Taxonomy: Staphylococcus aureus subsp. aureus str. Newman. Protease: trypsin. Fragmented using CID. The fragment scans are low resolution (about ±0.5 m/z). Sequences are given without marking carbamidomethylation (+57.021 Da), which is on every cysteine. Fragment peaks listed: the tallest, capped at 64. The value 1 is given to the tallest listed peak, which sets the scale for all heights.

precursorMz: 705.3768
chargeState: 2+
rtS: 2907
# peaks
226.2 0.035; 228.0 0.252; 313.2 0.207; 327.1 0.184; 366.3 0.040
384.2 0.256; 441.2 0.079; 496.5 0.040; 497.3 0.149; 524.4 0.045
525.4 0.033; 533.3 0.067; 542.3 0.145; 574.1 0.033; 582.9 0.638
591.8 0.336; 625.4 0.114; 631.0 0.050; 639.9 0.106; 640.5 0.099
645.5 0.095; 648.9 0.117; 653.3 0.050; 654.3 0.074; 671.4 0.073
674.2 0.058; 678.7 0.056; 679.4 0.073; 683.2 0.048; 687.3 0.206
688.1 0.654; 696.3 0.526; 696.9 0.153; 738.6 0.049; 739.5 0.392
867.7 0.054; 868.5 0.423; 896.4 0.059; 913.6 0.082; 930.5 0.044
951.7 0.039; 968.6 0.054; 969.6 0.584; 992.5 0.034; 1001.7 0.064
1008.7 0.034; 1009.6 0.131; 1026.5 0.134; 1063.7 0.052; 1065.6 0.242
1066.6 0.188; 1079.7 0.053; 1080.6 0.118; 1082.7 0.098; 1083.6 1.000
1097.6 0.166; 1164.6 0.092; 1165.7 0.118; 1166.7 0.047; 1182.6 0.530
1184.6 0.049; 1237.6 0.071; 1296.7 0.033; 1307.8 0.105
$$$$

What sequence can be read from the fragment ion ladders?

The precursor ion (m/z 705.3768, charge 2+) has a neutral mass of 1408.739 Da.

y ladder, read from the C-terminal end, beginning with water plus a proton (19.018):
y? 226.2: +207.2 = an unread stretch
y? 313.2: +87.0 = S
y? 384.2: +71.0 = A
y? 497.3: +113.1 = L/I
y? 625.4: +128.1 = K/Q
y? 739.5: +114.1 = N
y? 868.5: +129.0 = E
y? 969.6: +101.1 = T
y? 1083.6: +114.0 = N
y? 1182.6: +99.0 = V
y? 1296.7: +114.1 = N
From the last y ion up to MH+: 113.0 = L/I

The b ladder begins at 1.007 (a proton) and is read from the N-terminus:
b2 228.0: +227.0 = maybe A + R, or K/Q + V, or L/I + N; order not shown
b3 327.1: +99.1 = V
b4 441.2: +114.1 = N
b5 542.3: +101.1 = T
b6 671.4: +129.1 = E
b8 913.6: +242.2 = maybe E + L/I, or K/Q + N; order not shown
b9 1026.5: +112.9 = L/I
b10 1097.6: +71.1 = A
b11 1184.6: +87.0 = S
Gap between the last b ion and the whole peptide (MH+, less water): 207.1 = an unread stretch

Combined: LNVNTEN(K/Q)LAS[gap 207.2]. These steps give only the mass of each gap. Each L may be isoleucine.

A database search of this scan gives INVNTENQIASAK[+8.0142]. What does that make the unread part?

- AK[+8.0142]: calculated 207.146, observed 207.2
Its calculated mass is 1408.740 Da, and the precursor gives 1408.739.

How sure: 99%
Assigned peaks: y2 226.2, b2 228.0, y3 313.2, b3 327.1, y4-H2O 366.3, y4 384.2, b4 441.2, y5 497.3, b5-H2O 524.4, y10-H2O^2 533.3, b5 542.3, y11-H2O^2 582.9, y11^2 591.8, y6 625.4, y12-H2O^2 639.9, y12^2 648.9, b6-H2O 653.3, b6-NH3 654.3, b6 671.4, precursor-H2O^2 696.3, y7 739.5, y8 868.5, b8-NH3 896.4, b8 913.6, y9-H2O 951.7, y9 969.6, b9-H2O 1008.7, b9-NH3 1009.6, b9 1026.5, y10-H2O 1065.6, b10-NH3 1080.6, y10 1083.6, b10 1097.6, y11-H2O 1164.6, y11 1182.6, b11 1184.6, b12-H2O 1237.6, y12 1296.7